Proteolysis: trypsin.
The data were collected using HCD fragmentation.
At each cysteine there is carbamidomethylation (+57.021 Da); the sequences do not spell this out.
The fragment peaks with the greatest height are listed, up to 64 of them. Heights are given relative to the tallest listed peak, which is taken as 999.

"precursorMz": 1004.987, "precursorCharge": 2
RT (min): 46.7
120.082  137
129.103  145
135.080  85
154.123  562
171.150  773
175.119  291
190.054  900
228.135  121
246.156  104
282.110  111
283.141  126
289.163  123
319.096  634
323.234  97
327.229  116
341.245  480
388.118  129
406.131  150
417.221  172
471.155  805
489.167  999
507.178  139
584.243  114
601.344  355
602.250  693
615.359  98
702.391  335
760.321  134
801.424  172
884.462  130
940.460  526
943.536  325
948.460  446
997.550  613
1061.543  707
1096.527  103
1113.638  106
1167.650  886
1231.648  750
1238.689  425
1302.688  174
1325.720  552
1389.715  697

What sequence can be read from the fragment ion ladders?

Converting the precursor at m/z 1004.987 (2+) to neutral mass gives 2007.959 Da.

y series (read from the C-terminus; start 19.018, water plus a proton):
y1 175.119: +156.101 = R
y2 289.163: +114.044 = N
y3 417.221: +128.058 = Q
y5 601.344: +184.123 = possibly A + L/I
y7 801.424: +200.080 = possibly A + E
y8 948.460: +147.036 = M(+15.99)
y9 1061.543: +113.083 = L/I
y11 1231.648: +170.105 = possibly A + V, or G + L/I
y12 1302.688: +71.040 = A
y13 1389.715: +87.027 = S
Spacing between the final y ion and MH+: 619.25 = residues left unassigned

b ions in order from the N-terminus, measured from a proton (1.007):
b1 190.054: +189.047 = M(+15.99) with the terminal +42.01
b2 319.096: +129.042 = E
b3 406.131: +87.035 = S
b4 507.178: +101.047 = T

Between the cleavages of b 507.178 and y 1389.715, by the precursor mass: 113.08 = L/I

Putting the steps together: (+42.01)-M(+15.99)ESTLSA[170.105]LM(+15.99)[200.080][184.123]QNR. This is not a full sequence. Mass does not tell L from I, so L stands for either.

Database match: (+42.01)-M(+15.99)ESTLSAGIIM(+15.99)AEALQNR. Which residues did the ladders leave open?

170.105 Da is GI, whose residues add up to 170.106.
200.080 Da is AE, whose residues add up to 200.080.
184.123 Da is AL, whose residues add up to 184.121.
The peptide's calculated mass is 2007.961 Da.

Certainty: 99%
Assignments:
489.17  b4-18
190.05  b1
1167.65  y11-64
1231.65  y11
1061.54  y9
1389.72  y13
602.25  b5-18
319.10  b2
997.55  y9-64
1325.72  y13-64
948.46  y8
1238.69  y12-64
601.34  y5
175.12  y1
1302.69  y12
417.22  y3
801.42  y7
406.13  b3
507.18  b4
760.32  b7-18
884.46  y8-64
388.12  b3-18
289.16  y2